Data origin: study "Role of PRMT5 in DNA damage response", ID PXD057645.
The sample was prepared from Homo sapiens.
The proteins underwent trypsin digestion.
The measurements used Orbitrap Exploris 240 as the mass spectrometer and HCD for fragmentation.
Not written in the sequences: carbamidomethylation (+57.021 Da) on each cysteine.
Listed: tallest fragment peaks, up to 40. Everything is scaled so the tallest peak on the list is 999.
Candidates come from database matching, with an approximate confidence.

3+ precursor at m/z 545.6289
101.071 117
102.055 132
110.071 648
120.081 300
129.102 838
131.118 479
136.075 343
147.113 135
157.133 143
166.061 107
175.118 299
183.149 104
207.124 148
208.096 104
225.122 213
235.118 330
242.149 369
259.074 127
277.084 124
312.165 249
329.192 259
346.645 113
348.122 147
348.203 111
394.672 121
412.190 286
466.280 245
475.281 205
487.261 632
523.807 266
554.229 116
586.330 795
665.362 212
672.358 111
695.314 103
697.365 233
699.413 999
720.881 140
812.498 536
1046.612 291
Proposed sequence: LQM(ox)EAPHIIVGTPGR
How sure: high, 99%
Modifications: oxidation on M3 | Precursor error: +2.4 ppm | Backbone bonds with an ion: 9 of 14 | From protein: Eukaryotic initiation factor 4A-I (EIF4A1, P60842) | Location: 147-161 | Taxon: Homo sapiens | Precursor neutral mass: 1633.865 Da | Order not shown by the fragments: L1-Q2, M3-A5, G11-T12, P13-G14
Fragment matches: 101.071 is imm Q, 102.055 is imm E, 110.071 is imm H, 175.118 is y1, 207.124 is PH-CO internal, 225.122 is b2-NH3, 235.118 is PH internal, 242.149 is b2, 259.074 is M(ox)E-H2O internal, 277.084 is M(ox)E internal, 312.165 is y3-NH3, 329.192 is y3, 348.122 is M(ox)EA internal, 348.203 is PHI internal, 412.190 is b7++, 466.280 is y9-H2O++, 475.281 is y9++, 487.261 is y5, 523.807 is y10++, 586.330 is y6, 665.362 is y13-CH4SO++, 697.365 is y13++, 699.413 is y7, 812.498 is y8, 1046.612 is y10